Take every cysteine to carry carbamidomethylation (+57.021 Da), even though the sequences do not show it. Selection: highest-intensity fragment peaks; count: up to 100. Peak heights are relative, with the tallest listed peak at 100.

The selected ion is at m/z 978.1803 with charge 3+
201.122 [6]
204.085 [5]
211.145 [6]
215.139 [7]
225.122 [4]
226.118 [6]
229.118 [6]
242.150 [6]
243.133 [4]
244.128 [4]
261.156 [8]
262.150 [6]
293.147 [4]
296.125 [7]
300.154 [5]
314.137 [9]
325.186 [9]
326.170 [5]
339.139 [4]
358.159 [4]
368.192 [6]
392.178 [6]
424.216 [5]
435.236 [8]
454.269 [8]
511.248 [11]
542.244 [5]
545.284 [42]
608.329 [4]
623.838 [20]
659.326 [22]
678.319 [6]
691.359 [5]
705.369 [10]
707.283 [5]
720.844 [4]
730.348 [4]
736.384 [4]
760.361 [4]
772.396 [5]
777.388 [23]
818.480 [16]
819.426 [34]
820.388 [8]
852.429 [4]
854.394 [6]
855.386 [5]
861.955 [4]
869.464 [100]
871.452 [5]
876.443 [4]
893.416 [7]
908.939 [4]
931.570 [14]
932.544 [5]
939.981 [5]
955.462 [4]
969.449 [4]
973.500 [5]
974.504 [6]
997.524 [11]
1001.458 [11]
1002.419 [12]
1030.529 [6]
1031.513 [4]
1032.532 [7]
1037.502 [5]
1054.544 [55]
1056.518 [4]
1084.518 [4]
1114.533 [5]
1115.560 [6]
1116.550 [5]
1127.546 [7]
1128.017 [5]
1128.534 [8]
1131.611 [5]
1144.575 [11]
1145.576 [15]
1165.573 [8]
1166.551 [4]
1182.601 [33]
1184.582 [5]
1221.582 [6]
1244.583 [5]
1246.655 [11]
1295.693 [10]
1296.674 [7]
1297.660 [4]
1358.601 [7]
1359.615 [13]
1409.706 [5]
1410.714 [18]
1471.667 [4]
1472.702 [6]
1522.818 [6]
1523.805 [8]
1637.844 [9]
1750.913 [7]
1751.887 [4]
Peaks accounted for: 262.15 y2 +SR, 545.28 y4 +PW, 659.33 y5 +N, 869.46 y7 +PI, 435.24 y7++, 997.52 y8 +Q, 1054.54 y9 +G, 1182.60 y10 +Q, 1295.69 y11 +I, 1410.71 y12 +D, 1523.81 y13 +L, 211.15 b2 +PI, 326.17 b3 +D, 454.27 b4 +K, 818.48 b8, 931.57 b9 +L, 1246.66 b12 +AED, 623.84 b12++, 705.37 b13++ +Y, 1522.82 b14 +L, 1637.84 b15 +D, 819.43 b15++, 1750.91 b16 +I, 1032.53 b19++ +QGQ, 852.43 y7-NH3, 1037.50 y9-NH3, 1165.57 y10-NH3, 201.12 internal ID-CO, 226.12 internal QP, 229.12 internal ID, 242.15 internal IQ, 244.13 internal DK, 325.19 internal PIN
Candidate: PIDKGPPILAEDYLDIQGQPINPWSR (99%)
Calculated monoisotopic mass: 2931.5131 Da
Precursor error: +2.0 ppm
Matched intensity: 56%
Cleavages seen: 16 of 25
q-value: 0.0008
Source protein: Vacuolar proton pump subunit B (PSYICH_LOCUS592, A0A9P0CH32)
Organism: Psylliodes chrysocephalus
Precursor neutral mass: 2931.519 Da

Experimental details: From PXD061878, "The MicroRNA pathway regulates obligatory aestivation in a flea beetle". The sample was sourced from Psylliodes chrysocephalus. Conditions of this sample: material: whole body, adult females (pool of 4). The protease here was trypsin. Instrument: Q Exactive; fragmentation: HCD.